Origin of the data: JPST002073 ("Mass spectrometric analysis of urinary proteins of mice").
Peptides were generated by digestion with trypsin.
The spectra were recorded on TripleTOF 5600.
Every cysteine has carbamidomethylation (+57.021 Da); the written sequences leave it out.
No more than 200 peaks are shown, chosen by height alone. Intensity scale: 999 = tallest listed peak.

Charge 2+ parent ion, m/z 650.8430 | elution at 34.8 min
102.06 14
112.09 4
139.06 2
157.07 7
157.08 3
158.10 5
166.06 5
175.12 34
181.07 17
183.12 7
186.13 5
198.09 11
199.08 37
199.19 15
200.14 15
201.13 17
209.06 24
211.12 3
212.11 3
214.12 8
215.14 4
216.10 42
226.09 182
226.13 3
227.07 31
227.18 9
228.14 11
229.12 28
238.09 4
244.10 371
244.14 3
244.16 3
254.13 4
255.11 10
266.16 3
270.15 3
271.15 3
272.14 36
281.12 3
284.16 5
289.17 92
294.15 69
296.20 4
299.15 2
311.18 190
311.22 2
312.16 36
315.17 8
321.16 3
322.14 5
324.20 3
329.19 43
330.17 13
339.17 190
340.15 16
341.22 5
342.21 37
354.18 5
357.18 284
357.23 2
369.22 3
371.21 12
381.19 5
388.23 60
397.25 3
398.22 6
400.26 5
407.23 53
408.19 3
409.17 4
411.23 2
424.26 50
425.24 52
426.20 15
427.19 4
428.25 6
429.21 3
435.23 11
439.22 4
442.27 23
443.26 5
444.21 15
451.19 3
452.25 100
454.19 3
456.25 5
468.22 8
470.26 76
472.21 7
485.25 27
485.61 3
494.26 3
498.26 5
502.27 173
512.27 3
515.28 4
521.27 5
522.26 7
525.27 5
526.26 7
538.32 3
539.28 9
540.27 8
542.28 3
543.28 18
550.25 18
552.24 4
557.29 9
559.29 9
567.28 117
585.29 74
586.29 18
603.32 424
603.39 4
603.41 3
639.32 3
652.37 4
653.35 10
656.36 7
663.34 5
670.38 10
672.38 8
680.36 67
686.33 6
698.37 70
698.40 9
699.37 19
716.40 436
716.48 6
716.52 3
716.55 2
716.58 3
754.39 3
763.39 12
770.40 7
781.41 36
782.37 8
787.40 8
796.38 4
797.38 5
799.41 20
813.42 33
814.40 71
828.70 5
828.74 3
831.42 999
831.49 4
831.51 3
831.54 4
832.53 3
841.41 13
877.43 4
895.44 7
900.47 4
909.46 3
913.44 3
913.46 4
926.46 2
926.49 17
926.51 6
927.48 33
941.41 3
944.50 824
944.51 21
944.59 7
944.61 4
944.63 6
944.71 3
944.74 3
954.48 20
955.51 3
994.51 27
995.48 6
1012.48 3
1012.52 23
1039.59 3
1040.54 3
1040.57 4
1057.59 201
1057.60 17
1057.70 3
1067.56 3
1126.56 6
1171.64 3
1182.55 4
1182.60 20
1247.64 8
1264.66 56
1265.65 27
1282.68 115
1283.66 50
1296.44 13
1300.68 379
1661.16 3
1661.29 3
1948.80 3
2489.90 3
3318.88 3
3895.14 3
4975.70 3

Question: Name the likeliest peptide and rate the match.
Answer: ENIIDLTNVNR
Conf.: 0.99

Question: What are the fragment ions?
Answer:
- 272.14: y2-NH3
- 289.17: y2
- 329.19: a3
- 339.17: b3-H2O
- 340.15: b3-NH3
- 357.18: b3
- 371.21: y3-NH3
- 388.23: y3
- 428.25: internal LTNV
- 429.21: internal TNVN
- 442.27: a4
- 444.21: internal DLTN
- 452.25: b4-H2O
- 456.25: internal NIID
- 470.26: b4
- 485.25: y4-NH3
- 502.27: y4
- 557.29: a5
- 567.28: b5-H2O
- 585.29: b5
- 586.29: b5 13C
- 603.32: y5
- 670.38: a6
- 680.36: b6-H2O
- 698.37: b6
- 698.40: y6-H2O
- 699.37: b6 13C
- 716.40: y6
- 781.41: b7-H2O
- 799.41: b7
- 813.42: y7-H2O
- 814.40: y7-NH3
- 831.42: y7
- 895.44: b8-H2O
- 913.46: b8
- 926.49: y8-H2O
- 927.48: y8-NH3
- 944.51: y8
- 994.51: b9-H2O
- 1012.52: b9
- 1039.59: y9-H2O
- 1040.57: y9-NH3
- 1057.60: y9
- 1126.56: b10
- 1171.64: y10
- 1300.68: parent

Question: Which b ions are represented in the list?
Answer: b3, b4, b5, b6, b7, b8, b9 and b10.

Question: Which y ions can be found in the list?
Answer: y2, y3, y4, y5, y6, y7, y8, y9 and y10.